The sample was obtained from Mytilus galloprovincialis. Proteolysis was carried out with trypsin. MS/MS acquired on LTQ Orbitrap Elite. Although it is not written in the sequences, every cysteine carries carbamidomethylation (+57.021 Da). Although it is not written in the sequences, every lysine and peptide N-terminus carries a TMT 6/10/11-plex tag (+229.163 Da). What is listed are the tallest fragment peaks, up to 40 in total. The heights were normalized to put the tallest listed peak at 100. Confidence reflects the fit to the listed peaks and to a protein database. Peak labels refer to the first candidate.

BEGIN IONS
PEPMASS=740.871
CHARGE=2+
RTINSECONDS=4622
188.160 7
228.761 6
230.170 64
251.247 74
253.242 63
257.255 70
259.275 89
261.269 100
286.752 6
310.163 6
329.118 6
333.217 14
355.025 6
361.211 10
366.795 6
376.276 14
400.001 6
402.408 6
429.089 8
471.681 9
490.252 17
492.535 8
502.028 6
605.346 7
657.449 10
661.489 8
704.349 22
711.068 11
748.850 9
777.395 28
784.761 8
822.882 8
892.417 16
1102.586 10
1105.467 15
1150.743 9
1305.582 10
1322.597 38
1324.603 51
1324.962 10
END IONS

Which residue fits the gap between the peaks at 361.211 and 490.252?
The residue mass of glutamate (E) is 129.043, which matches the gap of 129.041.

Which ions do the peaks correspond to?
y1 +K 376.276, y3 +ND 605.346, y5 +GD 777.395, y6 +D 892.417, b1 +M 361.211, b2 +E 490.252, b4 +VD 704.349, b8 1105.467, a1 333.217, cleaved tag 230.170

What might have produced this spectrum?
MEVDGDNDK [secure, 99%]